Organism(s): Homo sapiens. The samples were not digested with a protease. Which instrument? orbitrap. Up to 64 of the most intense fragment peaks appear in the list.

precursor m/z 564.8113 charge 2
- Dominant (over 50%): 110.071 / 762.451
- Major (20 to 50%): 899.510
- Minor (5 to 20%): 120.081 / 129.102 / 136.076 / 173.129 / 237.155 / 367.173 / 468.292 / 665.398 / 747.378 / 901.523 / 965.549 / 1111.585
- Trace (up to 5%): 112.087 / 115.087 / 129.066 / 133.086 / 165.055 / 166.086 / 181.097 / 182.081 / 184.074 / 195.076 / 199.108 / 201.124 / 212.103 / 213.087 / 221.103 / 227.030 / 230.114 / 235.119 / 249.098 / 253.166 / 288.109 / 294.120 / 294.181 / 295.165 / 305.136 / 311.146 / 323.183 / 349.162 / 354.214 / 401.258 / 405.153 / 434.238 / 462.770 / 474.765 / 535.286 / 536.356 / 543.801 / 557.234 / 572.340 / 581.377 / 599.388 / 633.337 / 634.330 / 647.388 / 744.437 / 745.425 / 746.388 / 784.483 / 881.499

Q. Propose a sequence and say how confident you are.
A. TQHPTLRLY
How sure: almost certain

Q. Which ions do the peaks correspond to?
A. y6 at 762.451 | immonium H at 110.071 | y7 at 899.510 | immonium Y at 136.076 | y5 at 665.398 | b3 at 367.173 | int PTLR at 468.292 | int HP at 235.119 | y6-18 at 744.437 | y7-18 at 881.499 | y1 at 182.081 | b3-18 at 349.162 | b2 at 230.114 | int PT-18 at 181.097 | y6-17 at 745.425 | y5-18 at 647.388 | int PTLRL at 581.377 | b2-17 at 213.087 | b2-18 at 212.103 | y3-17 at 434.238 | y2 at 295.165 | immonium R-17 at 112.087 | int PT at 199.108

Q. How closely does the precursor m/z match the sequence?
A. The calculated m/z comes out at 564.8116, for an error of -0.6 ppm.

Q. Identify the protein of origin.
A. Cleavage stimulation factor subunit 1 (CSTF1, Q05048), residues 236 to 244.

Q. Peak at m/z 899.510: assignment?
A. The peak at m/z 899.510 is assigned to y7, which represents the last 7 residues (HPTLRLY), charge 1+.